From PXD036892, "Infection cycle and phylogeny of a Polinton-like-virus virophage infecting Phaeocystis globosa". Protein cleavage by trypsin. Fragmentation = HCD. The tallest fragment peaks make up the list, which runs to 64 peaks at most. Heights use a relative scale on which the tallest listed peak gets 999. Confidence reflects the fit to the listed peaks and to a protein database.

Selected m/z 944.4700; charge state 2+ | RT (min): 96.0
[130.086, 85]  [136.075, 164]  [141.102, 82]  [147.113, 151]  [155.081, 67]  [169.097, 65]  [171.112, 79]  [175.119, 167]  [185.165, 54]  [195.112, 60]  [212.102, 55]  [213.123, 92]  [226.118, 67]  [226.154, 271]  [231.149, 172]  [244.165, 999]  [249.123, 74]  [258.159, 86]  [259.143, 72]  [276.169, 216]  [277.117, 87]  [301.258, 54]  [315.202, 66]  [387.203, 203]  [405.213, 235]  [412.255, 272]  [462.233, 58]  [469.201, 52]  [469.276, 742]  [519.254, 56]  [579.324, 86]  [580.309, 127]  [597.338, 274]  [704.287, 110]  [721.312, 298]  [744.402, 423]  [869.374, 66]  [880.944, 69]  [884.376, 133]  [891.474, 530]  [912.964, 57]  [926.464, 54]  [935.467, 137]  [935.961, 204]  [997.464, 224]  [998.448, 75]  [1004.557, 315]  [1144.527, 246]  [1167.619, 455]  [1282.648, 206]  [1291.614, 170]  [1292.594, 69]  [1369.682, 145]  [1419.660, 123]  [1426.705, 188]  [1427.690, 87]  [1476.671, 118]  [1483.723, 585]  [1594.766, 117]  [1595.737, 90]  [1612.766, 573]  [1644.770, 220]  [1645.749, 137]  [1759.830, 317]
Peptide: KFEGGSDYLFFQGPAPK
Est. probability: 0.99
Close rivals: n/a
Mods: none
Elemental formula: C90H126N20O25
Theoretical neutral mass: 1886.9203 Da
Precursor mass error: +2.7 ppm
Share of listed intensity explained: 88%
Backbone bonds with an ion: 16 of 16
From protein: Uncharacterized protein (PANT1444_LOCUS3807, A0A7S0HD95)
Observed mass: 1886.925 Da
Order not fixed by the main ion series: none
Assignments:
  147.113 y1
  244.165 y2
  315.202 y3
  412.255 y4
  469.276 y5
  597.338 y6
  744.402 y7
  891.474 y8
  1004.557 y9
  1167.619 y10
  1282.648 y11
  1369.682 y12
  1426.705 y13
  1483.723 y14
  1612.766 y15
  1759.830 y16
  276.169 b2
  405.213 b3
  462.233 b4
  519.254 b5
  721.312 b7
  884.376 b8
  997.464 b9
  1144.527 b10
  1291.614 b11
  1419.660 b12
  1476.671 b13
  1644.770 b15
  130.086 y1-NH3
  226.154 y2-H2O
  580.309 y6-NH3
  1594.766 y15-H2O
  1595.737 y15-NH3
  258.159 b2-H2O
  259.143 b2-NH3
  387.203 b3-H2O
  704.287 b7-NH3
  935.467 precursor-H2O²⁺
  935.961 precursor-NH3²⁺
  141.102 int. PA-CO
  155.081 int. GP
  169.097 int. PA
  226.118 int. GPA
  249.123 int. FE-CO
  277.117 int. FE
  136.075 imm(Y)